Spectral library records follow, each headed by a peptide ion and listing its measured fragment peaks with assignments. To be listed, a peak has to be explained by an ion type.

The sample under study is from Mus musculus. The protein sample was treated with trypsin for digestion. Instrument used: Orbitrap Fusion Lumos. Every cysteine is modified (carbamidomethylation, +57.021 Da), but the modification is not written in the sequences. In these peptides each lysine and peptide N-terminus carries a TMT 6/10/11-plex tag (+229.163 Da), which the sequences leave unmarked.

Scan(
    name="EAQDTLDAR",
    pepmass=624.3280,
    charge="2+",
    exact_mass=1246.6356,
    m_z=[158.093, 175.119, 229.130, 230.171, 246.157, 331.219, 359.214, 430.251, 558.310, 575.316, 673.336, 690.343, 774.388, 1002.494],
    h=[0.13, 0.35, 0.06, 0.38, 1.00, 0.10, 0.29, 0.17, 0.09, 0.23, 0.29, 0.06, 0.09, 0.23],
    ann=["y1-17", "y1", "y2-17", "intact tag", "y2", "a1", "b1", "b2", "b3", "y5", "b4", "y6", "b5", "b7"]
)
Chance of being right: 99%

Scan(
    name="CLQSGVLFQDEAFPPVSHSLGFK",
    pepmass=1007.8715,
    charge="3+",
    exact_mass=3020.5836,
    m_z=[120.081, 169.134, 195.113, 197.129, 225.099, 227.067, 230.171, 244.093, 245.077, 261.160, 276.134, 294.182, 373.138, 376.276, 381.213, 390.202, 503.287, 518.273, 523.344, 580.367, 631.345, 649.378, 693.450, 718.378, 762.472, 775.399, 780.483, 846.471, 874.467, 917.540, 959.552, 987.552, 1004.574, 1134.619, 1135.624, 1297.750, 1377.703],
    h=[0.79, 0.12, 0.12, 0.19, 0.09, 0.15, 0.66, 0.13, 0.10, 0.11, 0.12, 0.13, 0.12, 0.38, 0.10, 0.40, 0.27, 0.12, 0.11, 0.43, 0.44, 0.23, 0.32, 0.27, 0.16, 0.89, 0.59, 0.44, 1.00, 0.21, 0.11, 0.65, 0.18, 0.12, 0.15, 0.23, 0.13],
    ann=["imm F", "int. PV-28", "int. PP", "int. PV", "int. SH", "int. DE-18", "intact tag", "int. QD", "int. DE", "int. LF", "int. FQ", "int. PPV", "int. QDE", "y1", "int. PPVS", "b1", "b2", "int. PPVSH", "y2", "y3", "b3", "y10^2+", "y4", "b4", "y5-18", "b5", "y5", "a6", "b6", "y6", "a7", "b7", "y7", "b8", "b8 iso1", "y10", "b10"]
)
Chance of being right: 99%

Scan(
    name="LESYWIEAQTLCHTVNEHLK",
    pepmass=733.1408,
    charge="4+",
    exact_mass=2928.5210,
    m_z=[133.043, 136.076, 159.092, 187.145, 200.104, 215.140, 230.171, 239.115, 243.135, 283.141, 298.098, 301.152, 313.714, 315.260, 343.255, 376.277, 444.303, 472.298, 489.361, 531.335, 535.315, 541.320, 559.330, 603.845, 626.420, 675.351, 683.860, 694.399, 704.383, 722.394, 737.452, 755.463, 869.505, 880.478, 908.473, 968.574, 1021.557, 1069.622, 1150.599, 1206.680],
    h=[0.05, 0.17, 0.91, 0.05, 0.07, 0.06, 0.29, 0.06, 0.07, 0.04, 0.12, 0.04, 0.06, 0.05, 0.10, 0.49, 0.04, 0.23, 0.35, 0.08, 0.04, 0.09, 0.46, 0.06, 0.21, 0.05, 0.07, 0.30, 0.16, 1.00, 0.04, 0.09, 0.20, 0.27, 0.61, 0.14, 0.14, 0.17, 0.09, 0.07],
    ann=["imm C(cam)", "imm Y", "imm W", "int. TL-28", "int. AQ", "int. TL", "intact tag", "int. HT", "int. IE", "int. AQT-18", "int. CH", "int. AQT", "y3^2+", "a1", "b1", "y1", "a2", "b2", "y2", "a3", "y7^2+", "b3-18", "b3", "y8^2+", "y3", "y9-17^2+", "y9^2+", "a4", "b4-18", "b4", "y4-18", "y4", "y5", "a5", "b5", "y6", "b6", "y7", "b7", "y8"]
)
Chance of being right: 99%